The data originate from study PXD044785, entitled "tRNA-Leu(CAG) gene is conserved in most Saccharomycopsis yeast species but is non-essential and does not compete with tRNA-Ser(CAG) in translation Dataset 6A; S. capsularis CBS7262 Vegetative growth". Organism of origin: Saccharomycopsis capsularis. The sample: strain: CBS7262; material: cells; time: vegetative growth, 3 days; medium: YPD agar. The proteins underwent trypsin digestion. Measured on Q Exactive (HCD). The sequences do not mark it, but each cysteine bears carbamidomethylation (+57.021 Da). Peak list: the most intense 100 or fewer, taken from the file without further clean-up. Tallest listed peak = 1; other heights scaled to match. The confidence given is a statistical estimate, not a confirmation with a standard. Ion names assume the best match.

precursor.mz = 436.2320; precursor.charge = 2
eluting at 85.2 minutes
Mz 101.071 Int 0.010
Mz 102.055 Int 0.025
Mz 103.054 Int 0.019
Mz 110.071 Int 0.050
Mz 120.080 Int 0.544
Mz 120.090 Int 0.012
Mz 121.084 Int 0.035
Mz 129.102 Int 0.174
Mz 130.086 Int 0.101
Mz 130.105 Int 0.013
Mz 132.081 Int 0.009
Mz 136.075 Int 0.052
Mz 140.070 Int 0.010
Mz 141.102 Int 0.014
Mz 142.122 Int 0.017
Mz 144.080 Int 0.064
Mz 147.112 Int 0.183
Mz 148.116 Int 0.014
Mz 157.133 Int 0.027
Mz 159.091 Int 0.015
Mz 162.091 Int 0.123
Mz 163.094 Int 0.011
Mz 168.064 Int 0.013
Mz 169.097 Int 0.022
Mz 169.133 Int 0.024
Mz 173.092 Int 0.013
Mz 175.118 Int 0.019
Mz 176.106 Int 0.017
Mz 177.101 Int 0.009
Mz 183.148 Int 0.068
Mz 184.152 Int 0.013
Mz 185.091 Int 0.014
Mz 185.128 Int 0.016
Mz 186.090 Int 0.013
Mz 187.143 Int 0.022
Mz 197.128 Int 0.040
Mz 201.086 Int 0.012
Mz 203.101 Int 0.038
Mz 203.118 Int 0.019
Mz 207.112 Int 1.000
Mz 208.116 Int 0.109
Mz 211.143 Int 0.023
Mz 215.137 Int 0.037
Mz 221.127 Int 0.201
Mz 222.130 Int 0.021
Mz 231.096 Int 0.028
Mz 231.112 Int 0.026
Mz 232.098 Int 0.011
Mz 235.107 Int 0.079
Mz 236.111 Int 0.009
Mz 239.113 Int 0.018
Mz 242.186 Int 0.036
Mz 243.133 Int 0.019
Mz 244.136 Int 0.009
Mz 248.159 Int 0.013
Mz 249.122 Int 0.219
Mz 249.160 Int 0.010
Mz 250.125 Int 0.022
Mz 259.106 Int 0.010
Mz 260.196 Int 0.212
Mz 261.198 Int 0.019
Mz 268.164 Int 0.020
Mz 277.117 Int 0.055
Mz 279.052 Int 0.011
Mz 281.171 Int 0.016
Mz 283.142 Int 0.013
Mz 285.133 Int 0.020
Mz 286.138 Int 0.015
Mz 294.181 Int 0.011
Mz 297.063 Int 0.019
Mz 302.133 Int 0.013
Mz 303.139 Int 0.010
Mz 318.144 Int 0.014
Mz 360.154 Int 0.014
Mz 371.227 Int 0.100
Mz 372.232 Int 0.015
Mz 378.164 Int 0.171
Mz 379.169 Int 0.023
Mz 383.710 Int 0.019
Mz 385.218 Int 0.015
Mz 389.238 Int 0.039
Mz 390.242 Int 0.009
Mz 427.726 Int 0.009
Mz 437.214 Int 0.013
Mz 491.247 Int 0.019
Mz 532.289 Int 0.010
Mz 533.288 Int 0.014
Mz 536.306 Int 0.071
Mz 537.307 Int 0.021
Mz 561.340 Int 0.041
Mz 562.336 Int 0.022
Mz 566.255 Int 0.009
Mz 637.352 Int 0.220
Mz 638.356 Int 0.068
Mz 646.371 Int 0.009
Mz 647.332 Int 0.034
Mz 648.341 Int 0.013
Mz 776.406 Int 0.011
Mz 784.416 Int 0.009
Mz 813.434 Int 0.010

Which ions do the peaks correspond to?
y1 at 147.11; y2 at 260.20; y3 at 389.24; y4 at 536.31; y5 at 637.35; y6 at 784.42; b2 at 235.11; y1-18 at 129.10; y1-17 at 130.09; y2-18 at 242.19; y3-18 at 371.23; y6-18^2+ at 383.71; b3-18 at 318.14; a2 at 207.11; internal EL-28 at 215.14; internal FT-28 at 221.13; internal FT-18 at 231.11; internal EL at 243.13; internal FT at 249.12; internal FE-18 at 259.11; internal FE at 277.12; internal TFE-18 at 360.15; internal TFE at 378.16; internal TFEL at 491.25; E immonium at 102.06; F immonium at 120.08; F immonium isotope at 121.08; y1-18 isotope at 130.11; y1 isotope at 148.12; a2 isotope at 208.12; internal FT-28 isotope at 222.13; b2 isotope at 236.11; internal FT isotope at 250.13; y2 isotope at 261.20; y3-18 isotope at 372.23; internal TFE isotope at 379.17; y3 isotope at 390.24; y4 isotope at 537.31; y5 isotope at 638.36

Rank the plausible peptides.
SFTFELK, confident, 98%

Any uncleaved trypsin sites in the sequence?
None were missed.

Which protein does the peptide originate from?
Large ribosomal subunit protein uL11m (DASC09_006430, A0AAV5QEQ4, Saccharomycopsis crataegensis), residues 68 to 74.